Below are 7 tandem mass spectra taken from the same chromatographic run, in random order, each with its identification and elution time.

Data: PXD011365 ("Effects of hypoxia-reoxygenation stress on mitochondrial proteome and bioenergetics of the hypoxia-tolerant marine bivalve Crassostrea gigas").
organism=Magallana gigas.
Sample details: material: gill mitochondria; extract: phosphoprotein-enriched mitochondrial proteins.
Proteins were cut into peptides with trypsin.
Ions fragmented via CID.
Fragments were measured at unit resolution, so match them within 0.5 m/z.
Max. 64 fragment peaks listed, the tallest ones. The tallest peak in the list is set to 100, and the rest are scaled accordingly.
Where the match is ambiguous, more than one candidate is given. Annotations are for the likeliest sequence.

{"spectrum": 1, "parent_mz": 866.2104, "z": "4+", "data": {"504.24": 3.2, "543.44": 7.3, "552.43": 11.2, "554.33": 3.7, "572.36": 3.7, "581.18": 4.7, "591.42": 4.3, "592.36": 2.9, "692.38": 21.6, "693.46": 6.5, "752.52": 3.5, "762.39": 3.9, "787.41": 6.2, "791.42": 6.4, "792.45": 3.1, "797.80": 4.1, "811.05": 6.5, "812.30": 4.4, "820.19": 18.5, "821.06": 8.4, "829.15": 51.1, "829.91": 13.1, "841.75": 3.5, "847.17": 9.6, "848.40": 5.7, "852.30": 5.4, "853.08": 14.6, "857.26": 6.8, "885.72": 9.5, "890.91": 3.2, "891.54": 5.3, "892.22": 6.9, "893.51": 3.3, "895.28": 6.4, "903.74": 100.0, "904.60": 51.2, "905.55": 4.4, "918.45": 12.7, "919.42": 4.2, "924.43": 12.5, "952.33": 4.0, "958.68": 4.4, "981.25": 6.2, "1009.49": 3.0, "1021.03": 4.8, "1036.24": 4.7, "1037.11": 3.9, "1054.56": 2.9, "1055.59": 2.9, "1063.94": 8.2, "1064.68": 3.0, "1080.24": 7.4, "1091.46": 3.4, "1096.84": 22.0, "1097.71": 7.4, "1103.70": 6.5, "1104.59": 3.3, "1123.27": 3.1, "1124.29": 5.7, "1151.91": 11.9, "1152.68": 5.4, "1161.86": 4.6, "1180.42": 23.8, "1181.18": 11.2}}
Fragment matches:
| m/z | ion |
|---|---|
| 903.74 | b17++ |
| 829.15 | y17++ |
| 1180.42 | b24++ |
| 1096.84 | b33+++ |
| 692.38 | y6+ |
| 924.43 | b28+++ |
| 1151.91 | b23++ |
| 552.43 | y10++ |
| 847.17 | b16++ |
| 885.72 | y18++ |
| 1063.94 | b32+++ |
| 693.46 | y6+ isotope |
| 1103.70 | y10+ |
| 791.42 | y7+ |
| 591.42 | y5+ |
| 1104.59 | y10+ isotope |
| 504.24 | y4+ |
| 792.45 | y7+ isotope |
| 1054.56 | b10+ |
Assignment: KVEVTQINAAKPEGQVIPPASSGGPNTVTSTEVR
How sure: 99%
Recorded at 67.0 min

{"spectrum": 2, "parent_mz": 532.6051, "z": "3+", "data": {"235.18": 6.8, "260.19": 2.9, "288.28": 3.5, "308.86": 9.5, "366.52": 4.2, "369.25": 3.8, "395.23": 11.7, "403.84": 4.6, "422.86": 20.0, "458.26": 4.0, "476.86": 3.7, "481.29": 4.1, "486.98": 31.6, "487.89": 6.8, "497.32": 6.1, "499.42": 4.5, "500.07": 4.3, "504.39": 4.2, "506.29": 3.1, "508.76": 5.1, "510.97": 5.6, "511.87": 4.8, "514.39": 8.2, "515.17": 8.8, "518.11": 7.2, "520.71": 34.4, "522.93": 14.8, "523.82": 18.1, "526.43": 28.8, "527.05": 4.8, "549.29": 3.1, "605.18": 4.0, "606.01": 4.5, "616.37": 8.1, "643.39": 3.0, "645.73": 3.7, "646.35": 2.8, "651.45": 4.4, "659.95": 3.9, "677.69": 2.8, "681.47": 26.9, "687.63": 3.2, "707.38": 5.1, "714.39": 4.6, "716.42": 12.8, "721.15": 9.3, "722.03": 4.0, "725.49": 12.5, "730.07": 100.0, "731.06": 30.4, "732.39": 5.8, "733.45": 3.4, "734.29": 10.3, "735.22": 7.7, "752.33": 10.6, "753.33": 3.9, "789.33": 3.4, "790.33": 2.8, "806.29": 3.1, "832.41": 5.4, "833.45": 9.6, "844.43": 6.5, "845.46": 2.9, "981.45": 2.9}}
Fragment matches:
| m/z | ion |
|---|---|
| 730.07 | y13++ |
| 486.98 | y13+++ or y8++ |
| 681.47 | y12++ |
| 422.86 | y7++ |
| 716.42 | b13-H2O++ |
| 725.49 | b13++ |
| 752.33 | b7+ |
| 734.29 | b7-H2O+ |
| 308.86 | y5++ |
| 721.15 | y13-H2O++ |
| 616.37 | y5+ |
| 235.18 | b2+ |
| 844.43 | y7+ |
| 753.33 | b7+ isotope |
| 260.19 | y2+ |
| 845.46 | y7+ isotope |
Assignment: HPAETSELDNNKLK
How sure: 99%
Recorded at 23.2 min

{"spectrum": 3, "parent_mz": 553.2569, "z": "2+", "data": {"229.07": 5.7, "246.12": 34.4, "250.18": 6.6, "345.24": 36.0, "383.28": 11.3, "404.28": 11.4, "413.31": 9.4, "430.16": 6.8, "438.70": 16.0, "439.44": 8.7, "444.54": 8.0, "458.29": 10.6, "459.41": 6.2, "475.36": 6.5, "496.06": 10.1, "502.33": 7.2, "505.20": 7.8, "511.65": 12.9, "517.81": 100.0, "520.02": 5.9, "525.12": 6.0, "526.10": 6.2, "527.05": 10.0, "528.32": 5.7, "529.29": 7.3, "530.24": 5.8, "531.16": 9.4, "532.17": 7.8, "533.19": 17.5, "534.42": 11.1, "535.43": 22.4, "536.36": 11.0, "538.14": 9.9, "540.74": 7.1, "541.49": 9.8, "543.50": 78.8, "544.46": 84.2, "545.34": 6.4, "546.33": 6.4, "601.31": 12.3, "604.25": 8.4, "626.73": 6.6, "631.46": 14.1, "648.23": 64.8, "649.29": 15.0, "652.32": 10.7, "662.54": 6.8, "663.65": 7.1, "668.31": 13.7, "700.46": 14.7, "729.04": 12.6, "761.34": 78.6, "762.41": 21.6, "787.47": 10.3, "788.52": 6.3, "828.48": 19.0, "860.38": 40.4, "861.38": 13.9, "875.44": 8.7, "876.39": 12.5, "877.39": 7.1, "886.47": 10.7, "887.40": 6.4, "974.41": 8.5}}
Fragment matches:
| m/z | ion |
|---|---|
| 544.46 | prec-H2O++ |
| 761.34 | y6+ |
| 648.23 | y5+ |
| 860.38 | y7+ |
| 345.24 | b3+ |
| 246.12 | b2+ |
| 762.41 | y6+ isotope |
| 533.19 | y4+ |
| 649.29 | y5+ isotope |
| 861.38 | y7+ isotope |
| 404.28 | y3+ |
| 458.29 | b4+ |
| 974.41 | y8+ |
| 229.07 | b2-NH3+ |
Assignment: MNVIDEC(+57.02)PK
How sure: 98%
Recorded at 46.5 min

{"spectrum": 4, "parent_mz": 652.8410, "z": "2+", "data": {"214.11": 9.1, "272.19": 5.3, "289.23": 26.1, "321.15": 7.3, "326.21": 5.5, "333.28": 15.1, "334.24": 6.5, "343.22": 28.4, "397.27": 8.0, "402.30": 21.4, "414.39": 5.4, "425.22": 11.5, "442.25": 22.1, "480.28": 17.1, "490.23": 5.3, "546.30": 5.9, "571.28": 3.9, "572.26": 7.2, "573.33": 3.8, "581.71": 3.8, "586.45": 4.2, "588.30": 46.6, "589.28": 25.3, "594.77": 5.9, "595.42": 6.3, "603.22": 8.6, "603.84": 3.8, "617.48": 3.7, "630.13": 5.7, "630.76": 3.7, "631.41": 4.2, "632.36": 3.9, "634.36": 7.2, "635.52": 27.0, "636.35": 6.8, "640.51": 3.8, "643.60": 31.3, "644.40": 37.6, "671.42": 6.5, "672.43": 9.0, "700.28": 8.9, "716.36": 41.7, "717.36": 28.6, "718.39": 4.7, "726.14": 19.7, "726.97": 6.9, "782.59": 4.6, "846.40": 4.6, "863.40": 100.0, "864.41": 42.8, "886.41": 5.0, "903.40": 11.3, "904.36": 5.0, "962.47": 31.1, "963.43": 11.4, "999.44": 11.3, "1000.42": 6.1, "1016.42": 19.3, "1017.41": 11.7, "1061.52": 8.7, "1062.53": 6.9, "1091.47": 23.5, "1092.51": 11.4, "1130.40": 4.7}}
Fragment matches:
| m/z | ion |
|---|---|
| 863.40 | y6+ |
| 588.30 | y4+ |
| 864.41 | y6+ isotope |
| 716.36 | y5+ |
| 643.60 | prec-H2O++ |
| 962.47 | y7+ |
| 717.36 | b6+ |
| 343.22 | b3+ |
| 289.23 | y2+ |
| 589.28 | b5+ |
| 1091.47 | y8+ |
| 442.25 | b4+ |
| 402.30 | y3+ |
| 1016.42 | b8+ |
| 1017.41 | b8+ isotope |
| 425.22 | b4-NH3+ |
| 963.43 | y7+ isotope |
| 1092.51 | y8+ isotope |
| 903.40 | b7+ |
| 999.44 | b8-NH3+ |
| 214.11 | b2+ |
| 700.28 | b6-NH3+ |
| 603.22 | y9++ |
| 572.26 | b5-NH3+ |
| 1000.42 | b8-NH3+ isotope |
| 546.30 | y8++ |
| 326.21 | b3-NH3+ |
| 272.19 | y2-NH3+ |
| 886.41 | b7-NH3+ |
| 904.36 | b7+ isotope |
| 1130.40 | b9+ |
| 718.39 | b6+ isotope |
| 846.40 | y6-NH3+ |
Assignment: VNEVFQWLNR
How sure: 99%
Recorded at 114.9 min

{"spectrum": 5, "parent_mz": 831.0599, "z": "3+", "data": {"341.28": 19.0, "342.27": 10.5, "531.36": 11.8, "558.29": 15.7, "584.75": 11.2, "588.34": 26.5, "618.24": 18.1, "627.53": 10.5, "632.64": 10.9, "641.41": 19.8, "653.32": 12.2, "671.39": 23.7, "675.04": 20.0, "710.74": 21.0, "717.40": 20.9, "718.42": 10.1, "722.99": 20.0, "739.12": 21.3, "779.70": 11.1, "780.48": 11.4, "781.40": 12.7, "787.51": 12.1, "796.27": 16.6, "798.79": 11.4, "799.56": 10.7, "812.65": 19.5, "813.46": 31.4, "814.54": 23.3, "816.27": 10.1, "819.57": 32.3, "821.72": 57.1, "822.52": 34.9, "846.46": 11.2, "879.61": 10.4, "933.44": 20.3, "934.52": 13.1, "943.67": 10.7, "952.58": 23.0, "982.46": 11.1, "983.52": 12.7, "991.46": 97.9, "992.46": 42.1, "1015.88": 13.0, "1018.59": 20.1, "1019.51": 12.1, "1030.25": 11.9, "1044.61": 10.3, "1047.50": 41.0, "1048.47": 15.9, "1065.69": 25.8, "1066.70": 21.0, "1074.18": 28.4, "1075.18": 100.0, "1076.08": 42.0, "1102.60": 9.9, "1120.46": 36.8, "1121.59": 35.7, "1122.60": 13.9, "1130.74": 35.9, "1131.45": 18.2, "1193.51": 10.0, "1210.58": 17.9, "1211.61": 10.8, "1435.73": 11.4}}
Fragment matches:
| m/z | ion |
|---|---|
| 1047.50 | y10+ |
| 1130.74 | b19++ |
| 1074.18 | b18++ |
| 588.34 | y6+ |
| 952.58 | b15++ |
| 717.40 | y7+ |
| 933.44 | y9+ |
| 722.99 | b11++ |
| 641.41 | b10++ |
| 1210.58 | y11+ |
| 1048.47 | y10+ isotope |
| 934.52 | y9+ isotope |
| 531.36 | y5+ |
| 584.75 | b9++ |
| 846.46 | y8+ |
| 779.70 | b12++ |
| 1211.61 | y11+ isotope |
| 718.42 | y7+ isotope |
Assignment: QRVNDFC(+57.02)TFLYNSEEGSVLGR
How sure: 99%
Recorded at 122.7 min

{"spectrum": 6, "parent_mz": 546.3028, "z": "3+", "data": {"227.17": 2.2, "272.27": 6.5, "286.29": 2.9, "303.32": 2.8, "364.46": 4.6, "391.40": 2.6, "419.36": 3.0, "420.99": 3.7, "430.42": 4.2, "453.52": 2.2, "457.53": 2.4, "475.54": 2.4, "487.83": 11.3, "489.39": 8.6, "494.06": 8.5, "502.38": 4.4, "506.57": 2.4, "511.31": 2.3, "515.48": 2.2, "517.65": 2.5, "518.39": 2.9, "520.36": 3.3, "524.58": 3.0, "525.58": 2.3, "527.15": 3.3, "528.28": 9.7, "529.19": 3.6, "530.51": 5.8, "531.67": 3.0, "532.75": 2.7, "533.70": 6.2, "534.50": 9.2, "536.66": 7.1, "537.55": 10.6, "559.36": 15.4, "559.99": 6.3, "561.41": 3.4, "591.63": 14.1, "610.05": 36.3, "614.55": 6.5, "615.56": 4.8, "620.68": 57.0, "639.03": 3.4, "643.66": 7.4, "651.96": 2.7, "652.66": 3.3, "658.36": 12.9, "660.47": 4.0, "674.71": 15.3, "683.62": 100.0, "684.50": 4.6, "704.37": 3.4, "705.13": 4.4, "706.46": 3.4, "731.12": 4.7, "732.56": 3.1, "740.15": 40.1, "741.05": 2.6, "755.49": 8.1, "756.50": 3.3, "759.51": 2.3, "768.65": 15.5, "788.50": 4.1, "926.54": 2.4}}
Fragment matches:
| m/z | ion |
|---|---|
| 683.62 | y12++ |
| 740.15 | y13++ |
| 610.05 | y11++ |
| 768.65 | y14++ |
| 559.36 | y5+ |
| 674.71 | y12-H2O++ or y12-NH3++ |
| 487.83 | y13-H2O+++ |
| 494.06 | y13+++ |
| 272.27 | b3+ |
| 430.42 | y4+ |
| 706.46 | y6+ |
| 520.36 | b5+ |
| 419.36 | b4+ |
Assignment: TGLFTPDKAFEAIVK
How sure: 99%
Recorded at 117.5 min

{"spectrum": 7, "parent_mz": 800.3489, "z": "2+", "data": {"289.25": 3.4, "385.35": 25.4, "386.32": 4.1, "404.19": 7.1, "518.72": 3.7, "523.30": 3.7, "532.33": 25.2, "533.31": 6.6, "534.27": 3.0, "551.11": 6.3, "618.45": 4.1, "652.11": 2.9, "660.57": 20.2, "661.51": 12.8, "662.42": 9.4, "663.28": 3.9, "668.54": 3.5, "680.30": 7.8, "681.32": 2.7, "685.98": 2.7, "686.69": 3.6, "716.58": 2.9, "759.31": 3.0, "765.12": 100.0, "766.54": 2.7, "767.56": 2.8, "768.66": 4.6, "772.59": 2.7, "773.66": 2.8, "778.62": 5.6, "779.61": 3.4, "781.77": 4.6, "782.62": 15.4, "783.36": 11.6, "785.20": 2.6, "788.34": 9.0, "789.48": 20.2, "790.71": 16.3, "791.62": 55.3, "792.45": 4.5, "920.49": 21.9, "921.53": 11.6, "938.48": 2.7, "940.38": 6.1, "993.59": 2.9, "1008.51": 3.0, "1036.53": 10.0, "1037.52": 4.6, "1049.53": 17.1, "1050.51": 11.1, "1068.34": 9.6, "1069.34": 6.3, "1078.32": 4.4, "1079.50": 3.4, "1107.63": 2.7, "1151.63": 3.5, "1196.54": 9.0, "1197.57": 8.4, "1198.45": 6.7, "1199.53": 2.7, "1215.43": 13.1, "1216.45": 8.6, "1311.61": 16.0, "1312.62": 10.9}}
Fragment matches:
| m/z | ion |
|---|---|
| 791.62 | prec-H2O++ |
| 385.35 | y3+ |
| 532.33 | y4+ |
| 920.49 | y7+ |
| 660.57 | y5+ |
| 789.48 | y6+ |
| 1049.53 | y8+ |
| 1311.61 | y10+ |
| 1215.43 | b9+ |
| 921.53 | y7+ isotope |
| 1050.51 | y8+ isotope |
| 1312.62 | y10+ isotope |
| 1068.34 | b8+ |
| 1196.54 | y9+ |
| 1216.45 | b9+ isotope |
| 1197.57 | y9+ isotope |
| 680.30 | b5+ |
| 404.19 | b3+ |
| 1069.34 | b8+ isotope |
| 551.11 | b4+ |
| 940.38 | b7+ |
| 386.32 | y3+ isotope |
| 523.30 | a4+ |
| 289.25 | b2+ |
| 681.32 | b5+ isotope |
Assignment: C(+57.02)QDFEMEQFPLR
How sure: 99%
Recorded at 104.1 min